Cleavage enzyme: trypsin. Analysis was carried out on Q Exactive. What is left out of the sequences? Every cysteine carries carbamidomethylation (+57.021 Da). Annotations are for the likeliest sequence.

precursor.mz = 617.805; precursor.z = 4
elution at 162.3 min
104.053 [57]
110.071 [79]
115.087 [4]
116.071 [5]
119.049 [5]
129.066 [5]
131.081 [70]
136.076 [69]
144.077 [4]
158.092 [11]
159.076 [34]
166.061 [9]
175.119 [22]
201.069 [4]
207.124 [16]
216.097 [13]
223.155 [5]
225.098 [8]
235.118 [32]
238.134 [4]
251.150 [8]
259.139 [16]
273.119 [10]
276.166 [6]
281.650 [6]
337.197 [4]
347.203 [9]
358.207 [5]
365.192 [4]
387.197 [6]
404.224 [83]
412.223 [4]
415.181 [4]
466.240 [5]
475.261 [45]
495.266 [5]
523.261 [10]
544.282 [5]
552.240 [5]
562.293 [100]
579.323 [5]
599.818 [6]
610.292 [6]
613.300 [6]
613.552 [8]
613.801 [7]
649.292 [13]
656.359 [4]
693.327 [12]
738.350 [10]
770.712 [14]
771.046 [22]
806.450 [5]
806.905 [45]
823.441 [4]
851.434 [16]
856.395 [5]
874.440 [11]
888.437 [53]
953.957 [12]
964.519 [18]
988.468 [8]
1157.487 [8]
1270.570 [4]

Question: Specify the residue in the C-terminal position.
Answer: R, that is, arginine.

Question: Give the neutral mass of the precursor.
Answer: From (m/z − 1.00728) × 4 we get 2467.191 Da.

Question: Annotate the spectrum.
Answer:
104.053: imm. M
110.071: imm. H
129.066: internal-AG
131.081: a2
136.076: imm. Y
158.092: y1-17
159.076: b2
175.119: y1
207.124: internal-PH-28
216.097: b3
223.155: internal-IH-28
225.098: internal-HS
235.118: internal-PH
238.134: y5^2
251.150: internal-IH
259.139: y2-17
273.119: b4
276.166: y2
281.650: y6^2
347.203: y3
365.192: internal-GGIH
387.197: y4-17
404.224: y4
415.181: internal-LGED
475.261: y5
495.266: a6
523.261: b6
544.282: y6-18
562.293: y6
599.818: b13^2
610.292: b7
613.300: prec-18^4
613.552: prec-17^4
613.801: prec-17^4 isotope
649.292: internal-PHLGED
656.359: b14^2
693.327: y7
738.350: b9
770.712: y23^3
771.046: y23^3 isotope
806.905: b17^2
823.441: a10
851.434: b10
856.395: y8
888.437: b18^2
953.957: b19^2
964.519: b11
988.468: b20-18^2
1157.487: y11
1270.570: y12

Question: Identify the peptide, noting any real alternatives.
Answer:
* SAGGIHSAGILPHLGEDYMSAGATR 99%

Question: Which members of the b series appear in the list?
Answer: b2, b3, b4, b6, b7, b9, b10, b11, b13, b14, b17, b18 and b19.

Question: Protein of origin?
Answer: Major antigen (Bma-lfi-1.2, A0A4E9EQ38), residues 2057 to 2081; the same sequence is also encoded elsewhere (other genes: 1).

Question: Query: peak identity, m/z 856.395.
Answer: m/z 856.395 represents y8, namely the last 8 residues (YMSAGATR), charge 1+.